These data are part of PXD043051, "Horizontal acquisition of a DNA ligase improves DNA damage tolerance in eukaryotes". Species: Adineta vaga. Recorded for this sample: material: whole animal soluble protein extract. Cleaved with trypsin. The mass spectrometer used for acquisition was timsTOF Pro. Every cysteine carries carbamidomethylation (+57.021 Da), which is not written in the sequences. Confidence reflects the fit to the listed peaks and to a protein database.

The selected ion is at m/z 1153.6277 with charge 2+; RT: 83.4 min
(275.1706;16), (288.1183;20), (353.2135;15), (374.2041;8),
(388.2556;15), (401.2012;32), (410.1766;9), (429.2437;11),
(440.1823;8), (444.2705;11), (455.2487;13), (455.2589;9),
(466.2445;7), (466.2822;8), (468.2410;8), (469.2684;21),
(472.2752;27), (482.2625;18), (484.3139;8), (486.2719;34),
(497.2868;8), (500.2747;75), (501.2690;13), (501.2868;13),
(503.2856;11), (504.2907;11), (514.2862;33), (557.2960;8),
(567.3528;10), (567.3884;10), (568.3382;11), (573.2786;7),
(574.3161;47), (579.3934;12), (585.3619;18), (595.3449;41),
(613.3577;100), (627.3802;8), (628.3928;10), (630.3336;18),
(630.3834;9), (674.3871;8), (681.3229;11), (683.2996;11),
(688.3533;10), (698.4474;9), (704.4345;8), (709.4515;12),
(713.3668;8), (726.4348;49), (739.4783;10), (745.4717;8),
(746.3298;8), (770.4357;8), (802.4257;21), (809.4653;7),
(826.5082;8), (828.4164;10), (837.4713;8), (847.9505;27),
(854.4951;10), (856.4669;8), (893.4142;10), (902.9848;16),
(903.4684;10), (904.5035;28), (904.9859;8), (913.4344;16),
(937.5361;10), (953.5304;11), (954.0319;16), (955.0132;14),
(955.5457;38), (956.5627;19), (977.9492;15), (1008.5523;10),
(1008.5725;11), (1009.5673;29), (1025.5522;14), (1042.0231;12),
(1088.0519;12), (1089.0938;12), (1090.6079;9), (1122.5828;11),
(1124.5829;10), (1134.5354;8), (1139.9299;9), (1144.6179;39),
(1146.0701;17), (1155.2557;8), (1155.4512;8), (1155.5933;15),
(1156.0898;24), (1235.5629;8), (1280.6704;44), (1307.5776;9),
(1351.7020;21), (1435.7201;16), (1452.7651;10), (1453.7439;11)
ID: ESALVLLQTAPMHIEVADLQK
Match probability: 99%
Formula: C102H172N26O32S | Theoretical neutral mass: 2305.2352 Da | Precursor error: +2.5 ppm | Intensity explained: 48% | Backbone bonds with an ion: 14 of 20 | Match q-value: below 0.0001 | Observed mass: 2305.241 Da | Residues the ladder does not order: S2-A3, P11-I14, E15-V16, Q20-K21
Assigned peaks: b6 (613.3577) | b5 (500.2747) | b7 (726.4348) | y5 (574.3161) | y11 (1280.6704) | b6-H2O (595.3449) | prec-H2O²⁺ (1144.6179) | b9 (955.5457) | b4 (401.2012) | b10-NH3 (1009.5673) | a5 (472.2752) | y7 (802.4257) | y12 (1351.7020) | b3 (288.1183) | a6 (585.3619) | b5-H2O (482.2625) | y17²⁺+i (954.0319) | y13-NH3 (1435.7201) | y2 (275.1706) | y3 (388.2556) | y20²⁺ (1089.0938) | y4 (503.2856) | y17²⁺ (953.5304) | b10-H2O (1008.5725) | y13 (1452.7651) | b9-H2O (937.5361) | b8 (854.4951) | a7 (698.4474) | y5-NH3 (557.2960) | b8-NH3 (837.4713)